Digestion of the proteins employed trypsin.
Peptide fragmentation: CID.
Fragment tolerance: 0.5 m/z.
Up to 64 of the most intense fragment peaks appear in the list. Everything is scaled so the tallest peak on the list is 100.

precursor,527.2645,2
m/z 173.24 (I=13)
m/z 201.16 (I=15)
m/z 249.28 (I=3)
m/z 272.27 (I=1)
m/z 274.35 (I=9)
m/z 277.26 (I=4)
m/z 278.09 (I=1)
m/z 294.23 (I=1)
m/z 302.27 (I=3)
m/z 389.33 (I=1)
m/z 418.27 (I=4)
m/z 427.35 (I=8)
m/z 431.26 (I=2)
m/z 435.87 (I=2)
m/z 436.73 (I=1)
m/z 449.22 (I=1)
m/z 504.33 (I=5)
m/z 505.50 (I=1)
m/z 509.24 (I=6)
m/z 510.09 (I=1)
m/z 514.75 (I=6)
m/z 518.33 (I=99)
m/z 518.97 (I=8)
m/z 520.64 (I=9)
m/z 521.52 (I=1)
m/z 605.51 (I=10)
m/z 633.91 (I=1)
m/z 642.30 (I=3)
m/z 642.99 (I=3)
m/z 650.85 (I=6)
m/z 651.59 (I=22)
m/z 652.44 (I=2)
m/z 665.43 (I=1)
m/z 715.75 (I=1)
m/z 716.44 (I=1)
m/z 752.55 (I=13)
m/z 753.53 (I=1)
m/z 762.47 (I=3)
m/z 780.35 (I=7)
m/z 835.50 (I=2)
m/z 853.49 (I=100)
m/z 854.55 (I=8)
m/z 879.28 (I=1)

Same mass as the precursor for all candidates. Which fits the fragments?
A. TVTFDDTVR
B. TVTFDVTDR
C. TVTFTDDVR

It is C, TVTFTDDVR.

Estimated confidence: very strong
Matched peaks: y4 at 504.33, y5 at 605.51, y6 at 752.55, y7 at 853.49, y7++ at 427.35, b2 at 201.16, b3 at 302.27, b7 at 780.35, y7-H2O++ at 418.27, b4-H2O at 431.26, b7-H2O at 762.47, a2 at 173.24, y2 or a3 at 274.35, prec-H2O++ at 518.33, y4 isotope at 505.50, y6 isotope at 753.53, y7 isotope at 854.55